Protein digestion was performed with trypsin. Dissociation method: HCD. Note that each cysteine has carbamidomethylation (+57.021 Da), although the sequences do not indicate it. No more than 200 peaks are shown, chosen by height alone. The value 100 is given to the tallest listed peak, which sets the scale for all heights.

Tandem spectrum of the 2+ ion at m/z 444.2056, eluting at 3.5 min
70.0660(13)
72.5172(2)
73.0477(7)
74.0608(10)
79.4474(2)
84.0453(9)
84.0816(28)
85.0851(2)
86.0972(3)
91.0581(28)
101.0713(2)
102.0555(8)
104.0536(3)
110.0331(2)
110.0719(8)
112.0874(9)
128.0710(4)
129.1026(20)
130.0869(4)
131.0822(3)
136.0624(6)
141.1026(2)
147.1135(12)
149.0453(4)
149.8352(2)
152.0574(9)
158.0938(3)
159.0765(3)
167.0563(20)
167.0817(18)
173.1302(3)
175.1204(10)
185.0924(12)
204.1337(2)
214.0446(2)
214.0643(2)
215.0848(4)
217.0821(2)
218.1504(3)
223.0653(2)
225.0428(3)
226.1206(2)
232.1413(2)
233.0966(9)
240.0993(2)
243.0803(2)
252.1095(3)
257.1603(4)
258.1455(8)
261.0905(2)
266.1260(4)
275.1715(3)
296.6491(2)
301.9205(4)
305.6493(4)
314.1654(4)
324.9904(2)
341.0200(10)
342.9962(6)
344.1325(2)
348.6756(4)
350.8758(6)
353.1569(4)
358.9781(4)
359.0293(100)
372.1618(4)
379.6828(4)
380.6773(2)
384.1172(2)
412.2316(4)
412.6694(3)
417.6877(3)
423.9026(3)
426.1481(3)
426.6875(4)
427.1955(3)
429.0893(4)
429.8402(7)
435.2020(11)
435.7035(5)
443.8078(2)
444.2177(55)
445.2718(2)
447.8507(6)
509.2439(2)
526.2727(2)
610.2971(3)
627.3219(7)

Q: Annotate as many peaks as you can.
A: 84.0816 immonium K-NH3 | 129.1026 y1-H2O | 147.1135 y1 | 435.2020 precursor-H2O^2 | 74.0608 immonium T | 84.0453 immonium E-H2O | 233.0966 a2 | 258.1455 y2-NH3 | 110.0719 immonium H | 102.0555 a1 | 627.3219 y5 | 435.7035 precursor-H2O^2 M+1 | 130.0869 y1-NH3 | 257.1603 y2-H2O | 314.1654 y5^2 | 412.2316 y3 | 379.6828 y6^2 | 305.6493 y5-NH3^2 | 610.2971 y5-NH3 | 104.0536 immonium M | 275.1715 y2 | 526.2727 y4 | 243.0803 b2-H2O | 344.1325 b3-H2O | 101.0713 immonium Q | 261.0905 b2 | 509.2439 y4-NH3 | 85.0851 immonium K-NH3 M+1

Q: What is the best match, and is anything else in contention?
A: EMTNHQK
P(correct): 99%

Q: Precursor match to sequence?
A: The calculated m/z equals 444.2056; accordingly, the error equals -0.1 ppm.

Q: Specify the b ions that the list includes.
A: b2.

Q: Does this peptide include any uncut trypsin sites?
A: No missed cleavages.